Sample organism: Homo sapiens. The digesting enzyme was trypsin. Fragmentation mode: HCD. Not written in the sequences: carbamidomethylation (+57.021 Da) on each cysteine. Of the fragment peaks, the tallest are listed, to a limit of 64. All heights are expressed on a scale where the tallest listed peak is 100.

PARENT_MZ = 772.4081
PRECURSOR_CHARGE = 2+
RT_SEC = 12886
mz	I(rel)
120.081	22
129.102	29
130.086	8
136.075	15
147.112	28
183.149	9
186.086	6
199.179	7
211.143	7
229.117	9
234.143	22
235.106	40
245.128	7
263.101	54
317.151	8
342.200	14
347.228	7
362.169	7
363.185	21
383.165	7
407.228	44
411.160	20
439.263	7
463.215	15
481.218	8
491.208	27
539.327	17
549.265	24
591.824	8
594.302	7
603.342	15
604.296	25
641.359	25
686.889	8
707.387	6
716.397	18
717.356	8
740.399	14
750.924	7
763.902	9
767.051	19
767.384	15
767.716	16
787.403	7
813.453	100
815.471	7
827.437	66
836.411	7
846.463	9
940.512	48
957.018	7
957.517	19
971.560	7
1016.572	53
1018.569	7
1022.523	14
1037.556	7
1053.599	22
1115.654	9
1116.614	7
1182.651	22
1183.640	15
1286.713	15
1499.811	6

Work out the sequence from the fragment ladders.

From precursor m/z 772.4081 and charge 2+, the neutral mass comes to 1542.802 Da.

y ions, from the C-terminus, starting at water plus a proton (19.018):
y1 147.112: +128.094 = K
y2 234.143: +87.031 = S
y3 347.228: +113.085 = L/I
y5 603.342: +256.114 = a mass that would fit Q + Q
y6 740.399: +137.057 = H
y7 827.437: +87.038 = S
y8 940.512: +113.075 = L/I
y9 1053.599: +113.087 = L/I
y10 1182.651: +129.052 = E
From the final y ion to the whole peptide (MH+): 361.16 = a gap (residues unknown)

From a start of one proton (1.007), the b ions read from the N-terminal end:
b2 263.101: +262.094 = possibly D + F, or M + M (order not shown)
b3 362.169: +99.068 = V
b4 491.208: +129.039 = E
b5 604.296: +113.088 = L/I

The steps fix <gap 262.094>VELLSH<gap 256.114>LSK, where a mass stands for residues that they leave open. Read L as L or I.

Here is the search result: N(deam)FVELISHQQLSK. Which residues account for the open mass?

N(deam)F accounts for the 262.094 gap (calc. 262.095).
QQ accounts for the 256.114 gap (calc. 256.117).
Its calculated mass is 1542.804 Da, and the precursor gives 1542.802.

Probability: 99%
Peak labels: 147.112: y1 +K, 234.143: y2 +S, 347.228: y3 +L, 603.342: y5 +QQ, 740.399: y6 +H, 827.437: y7 +S, 940.512: y8 +I, 1053.599: y9 +L, 1182.651: y10 +E, 591.824: y10^2, 641.359: y11^2 +V, 263.101: b2 +N(deam)F, 362.169: b3 +V, 491.208: b4 +E, 604.296: b5 +L, 129.102: y1-18, 130.086: y1-17, 235.106: a2, 463.215: a4, 229.117: internal-VE, 342.200: internal-VEL, 120.081: imm(F)
Apparently also in the isolation window: AGQGNVGLALLWSEK/2 at m/z 771.92, with 363.185: y3, 549.265: y4, 846.463: y7, 1016.572: y9